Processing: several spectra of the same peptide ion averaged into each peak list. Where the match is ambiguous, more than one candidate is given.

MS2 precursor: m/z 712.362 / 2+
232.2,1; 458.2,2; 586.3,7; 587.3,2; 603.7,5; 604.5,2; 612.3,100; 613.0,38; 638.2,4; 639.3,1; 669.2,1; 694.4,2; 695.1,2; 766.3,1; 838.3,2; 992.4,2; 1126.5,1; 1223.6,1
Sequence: AEPPTNLDKPEGR (90%)
PTMs: none | Formula: C60H98N18O22 | Monoisotopic mass: 1422.7103 Da | Share of listed intensity explained: 66% | Bond coverage: 4 of 12
Marked peaks:
y2: 232.2
y4: 458.2
y5: 586.3
y11 2+: 612.3
b8: 838.3
y5 M+1: 587.3

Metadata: organism=Escherichia coli. Fragmentation | CID. Expect fragment mass errors of up to 0.5 m/z.